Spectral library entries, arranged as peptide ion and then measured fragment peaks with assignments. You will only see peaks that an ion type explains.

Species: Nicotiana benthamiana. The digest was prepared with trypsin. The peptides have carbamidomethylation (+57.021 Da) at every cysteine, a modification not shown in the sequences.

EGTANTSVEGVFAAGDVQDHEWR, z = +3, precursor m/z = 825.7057
-----
(270.112 : 257) <b3-H2O+>
(385.209 : 151) <internal-VEGV>
(490.237 : 316) <y3+>
(556.237 : 279) <b6-H2O+>
(557.215 : 330) <b6-NH3+>
(627.293 : 197) <y4+>
(715.832 : 173) <y12++>
(765.362 : 228) <y13++>
(793.872 : 458) <y14++>
(870.380 : 446) <y6+>
(1058.988 : 226) <y19++>
(1141.512 : 248) <y9+>
(1283.569 : 176) <y11+>
(1715.768 : 525) <y15+>
(1901.882 : 999) <y17+>
(2002.940 : 587) <y18+>
(2188.008 : 205) <y20+>
-----
Probability: 0.99